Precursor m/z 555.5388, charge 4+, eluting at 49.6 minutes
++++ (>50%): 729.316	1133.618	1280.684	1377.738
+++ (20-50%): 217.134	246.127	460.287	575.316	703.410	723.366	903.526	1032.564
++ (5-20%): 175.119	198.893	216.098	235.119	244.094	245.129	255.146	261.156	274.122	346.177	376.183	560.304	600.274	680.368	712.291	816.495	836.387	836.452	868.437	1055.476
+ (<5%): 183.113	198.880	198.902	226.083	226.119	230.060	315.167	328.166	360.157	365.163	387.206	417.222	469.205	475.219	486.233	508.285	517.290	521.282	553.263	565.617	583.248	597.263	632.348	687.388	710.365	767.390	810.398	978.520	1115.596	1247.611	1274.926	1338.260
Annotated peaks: 175.119 -> y1, 460.287 -> y4, 575.316 -> y5, 703.410 -> y6, 816.495 -> y7, 903.526 -> y8, 1032.564 -> y9, 1133.618 -> y10, 1280.684 -> y11, 1377.738 -> y12, 244.094 -> b2, 486.233 -> b4, 600.274 -> b5, 729.316 -> b6, 365.163 -> b6 2+, 680.368 -> y12-H2O 2+, 226.083 -> b2-H2O, 469.205 -> b4-NH3, 583.248 -> b5-NH3, 712.291 -> b6-NH3, 216.098 -> a2, 217.134 -> int. PF-CO, 245.129 -> int. PF, 328.166 -> int. PFT-H2O, 346.177 -> int. PFT, 475.219 -> int. PFTE
Candidate peptides:
  NENKNELPFTESLKDTIAR [very high]
Molecular formula: C95H155N27O34; Intensity explained: 73%; Backbone bonds with an ion: 14 of 18; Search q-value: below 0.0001; Protein: 2,3-bisphosphoglycerate-dependent phosphoglycerate mutase (gpmA, A0A0B7GTS8); Position in protein: 139-157; Order taken from the database: N1-E2, N3-K4, T16-A18

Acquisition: Sample details: organism: Treponema phagedenis; material: cell pellet. The digest was prepared with trypsin. Instrument: Q Exactive.